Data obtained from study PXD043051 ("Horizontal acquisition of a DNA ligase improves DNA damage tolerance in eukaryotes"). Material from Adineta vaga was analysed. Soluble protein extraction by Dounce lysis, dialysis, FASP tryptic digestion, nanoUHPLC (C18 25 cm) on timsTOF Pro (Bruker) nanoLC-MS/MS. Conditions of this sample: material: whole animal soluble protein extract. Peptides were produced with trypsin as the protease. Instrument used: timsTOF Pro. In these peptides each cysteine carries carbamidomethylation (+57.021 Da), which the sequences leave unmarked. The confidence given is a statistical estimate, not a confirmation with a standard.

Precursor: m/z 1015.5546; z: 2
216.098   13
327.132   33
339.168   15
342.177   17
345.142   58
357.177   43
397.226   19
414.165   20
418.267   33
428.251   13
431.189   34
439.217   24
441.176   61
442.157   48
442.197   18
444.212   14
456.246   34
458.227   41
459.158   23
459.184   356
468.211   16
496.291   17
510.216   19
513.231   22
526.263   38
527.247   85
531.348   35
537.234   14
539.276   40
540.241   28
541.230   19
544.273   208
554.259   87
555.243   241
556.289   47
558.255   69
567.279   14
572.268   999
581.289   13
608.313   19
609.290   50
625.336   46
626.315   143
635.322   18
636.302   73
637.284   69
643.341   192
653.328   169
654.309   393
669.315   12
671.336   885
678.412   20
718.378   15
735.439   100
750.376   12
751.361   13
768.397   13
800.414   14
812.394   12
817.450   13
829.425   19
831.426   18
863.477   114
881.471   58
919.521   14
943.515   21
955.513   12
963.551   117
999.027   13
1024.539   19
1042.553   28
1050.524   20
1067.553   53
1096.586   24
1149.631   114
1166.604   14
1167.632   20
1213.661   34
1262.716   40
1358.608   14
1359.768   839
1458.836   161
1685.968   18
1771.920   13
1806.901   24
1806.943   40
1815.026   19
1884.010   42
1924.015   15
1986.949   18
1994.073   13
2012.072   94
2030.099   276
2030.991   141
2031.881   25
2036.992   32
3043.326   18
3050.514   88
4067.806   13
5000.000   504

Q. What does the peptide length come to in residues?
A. 18 amino acid residues.

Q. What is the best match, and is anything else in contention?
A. NTENIVPLWVEGFLTAVK, 99%

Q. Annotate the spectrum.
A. [(572.268, "b5"), (671.336, "b6"), (1359.768, "y12"), (654.309, "b6-NH3"), (459.184, "b4"), (2030.099, "prec"), (555.243, "b5-NH3"), (544.273, "a5"), (643.341, "a6"), (653.328, "b6-H2O"), (1458.836, "y13"), (963.551, "y9"), (1149.631, "y10"), (735.439, "y7"), (554.259, "b5-H2O"), (441.176, "b4-H2O"), (881.471, "b8"), (345.142, "b3"), (1067.553, "b9"), (442.157, "b4-NH3"), (625.336, "int PLWVE"), (357.177, "int ENI"), (458.227, "int TENI"), (1262.716, "y11"), (531.348, "y5"), (456.246, "int ENIV"), (431.189, "a4"), (418.267, "y4"), (327.132, "b3-H2O"), (1050.524, "b9-NH3"), (397.226, "int PLW"), (1685.968, "y15"), (496.291, "int VPLW"), (339.168, "int ENI-H2O"), (768.397, "b7"), (216.098, "b2"), (751.361, "b7-NH3"), (750.376, "b7-H2O")]

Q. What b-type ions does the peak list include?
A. b2, b3, b4, b5, b6, b7, b8 and b9.